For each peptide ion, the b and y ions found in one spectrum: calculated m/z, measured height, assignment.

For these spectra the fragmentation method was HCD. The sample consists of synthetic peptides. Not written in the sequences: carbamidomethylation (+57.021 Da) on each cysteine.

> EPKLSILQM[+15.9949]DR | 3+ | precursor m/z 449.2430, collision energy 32
175.119 36 y1+
178.102 1 b3++
219.094 1 y3++
227.103 1 b2+
283.124 5 y4++
290.146 25 y2+
339.666 10 y5++
355.198 1 b3+
437.181 51 y3+
439.724 1 y7++
468.282 2 b4+
555.314 5 b5+
560.313 1 y9++
565.240 100 y4+
608.840 1 y10++
668.398 8 b6+
678.324 30 y5+
781.482 1 b7+
791.408 1 y6+
878.440 1 y7+
991.524 1 y8+

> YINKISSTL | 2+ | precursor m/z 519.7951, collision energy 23
132.102 13 y1+
233.150 11 y2+
277.155 32 b2+
320.182 4 y3+
360.208 1 b6++
391.198 4 b3+
403.724 1 b7++
407.214 3 y4+
438.263 2 y8++
454.248 4 b8++
519.293 8 b4+
520.298 33 y5+
632.377 8 b5+
648.393 7 y6+
719.409 8 b6+
762.436 100 y7+
806.441 7 b7+
875.520 10 y8+
907.488 14 b8+

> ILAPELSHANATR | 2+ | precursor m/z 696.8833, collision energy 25
175.119 2 y1+
227.175 17 b2+
298.213 8 b3+
347.204 1 y3+
435.233 1 y8++
461.247 1 y4+
499.754 2 y9++
524.308 2 b5+
532.284 4 y5+
548.281 100 y10++
583.799 64 y11++
637.392 2 b6+
640.341 7 y12++
669.343 5 y6+
756.375 7 y7+
861.483 1 b8+
869.459 4 y8+
932.520 1 b9+
998.501 3 y9+
1046.563 1 b10+
1095.554 24 y10+
1166.591 9 y11+

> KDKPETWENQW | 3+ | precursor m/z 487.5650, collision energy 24
205.097 71 y1+
244.129 4 b2+
333.156 5 y2+
350.187 2 b6++
372.224 5 b3+
443.227 9 b7++
447.199 1 y3+
507.748 30 b8++
564.770 51 b9++
598.320 3 b5+
628.799 100 b10++
699.367 3 b6+
885.446 3 b7+
1014.489 3 b8+
1128.532 3 b9+

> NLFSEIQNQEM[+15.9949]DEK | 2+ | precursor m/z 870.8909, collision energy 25
147.113 11 y1+
228.134 85 b2+
276.155 13 y2+
375.203 100 b3+
391.182 19 y3+
462.235 15 b4+
519.214 2 y8++
538.218 22 y4+
575.756 4 y9++
591.277 30 b5+
640.277 3 y10++
667.260 28 y5+
683.793 6 y11++
704.361 26 b6+
757.327 52 y12++
795.319 21 y6+
813.869 6 y13++
832.420 10 b7+
909.362 78 y7+
946.463 5 b8+
1037.420 83 y8+
1074.521 6 b9+
1150.505 61 y9+
1203.564 3 b10+
1279.547 29 y10+
1350.599 3 b11+
1366.579 89 y11+
1465.626 2 b12+
1513.647 45 y12+
1594.669 2 b13+

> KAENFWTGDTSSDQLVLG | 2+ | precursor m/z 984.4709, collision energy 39
189.123 49 y2+
200.139 17 b2+
329.182 31 b3+
443.225 25 b4+
575.762 26 b10++
590.293 72 b5+
776.373 100 b6+
877.420 64 b7+
934.442 18 b8+
1049.469 79 b9+
1150.516 29 b10+
1237.548 18 b11+
1439.607 13 b13+

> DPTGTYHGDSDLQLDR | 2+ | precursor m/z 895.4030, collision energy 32
175.119 24 y1+
213.087 5 b2+
290.146 5 y2+
314.135 4 b3+
371.156 3 b4+
403.230 5 y3+
472.204 9 b5+
531.289 6 y4+
573.720 1 b11++
578.273 26 y10++
635.267 7 b6+
644.373 27 y5+
659.805 8 y11++
694.292 1 b13++
710.329 6 y12++
738.839 25 y13++
759.400 3 y6+
772.326 10 b7+
789.363 20 y14++
837.890 100 y15++
846.432 21 y7+
944.374 3 b9+
961.458 9 y8+
1018.480 61 y9+
1031.406 5 b10+
1146.433 4 b11+
1155.539 42 y10+
1318.602 13 y11+
1419.650 3 y12+
1476.671 6 y13+
1500.660 2 b14+
1577.719 3 y14+

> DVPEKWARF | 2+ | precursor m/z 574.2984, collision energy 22
166.086 1 y1+
215.103 4 b2+
312.155 1 b3+
322.187 1 y2+
354.203 1 y5++
393.224 1 y3+
441.198 1 b4+
467.251 100 y7++
491.759 3 b8++
516.785 15 y8++
569.293 1 b5+
579.304 5 y4+
707.399 2 y5+
755.372 1 b6+
826.409 1 b7+
836.441 1 y6+
933.494 10 y7+

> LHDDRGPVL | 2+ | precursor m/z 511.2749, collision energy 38
132.102 6 y1+
251.150 35 b2+
328.223 3 y3+
347.667 5 b6++
366.177 4 b3+
385.245 3 y4+
396.193 8 b7++
445.728 4 b8++
454.733 62 y8++
481.204 1 b4+
541.346 11 y5+
656.373 32 y6+
694.327 6 b6+
771.400 100 y7+
908.458 11 y8+

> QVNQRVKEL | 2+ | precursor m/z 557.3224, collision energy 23
228.134 24 b2+
261.145 11 y2+
389.239 13 y3+
427.254 32 b7++
443.759 7 y7++
491.775 100 b8++
493.293 8 y8++
626.337 4 b5+
644.409 10 y5+
725.405 14 b6+
772.468 8 y6+
853.500 38 b7+
886.510 60 y7+
985.579 8 y8+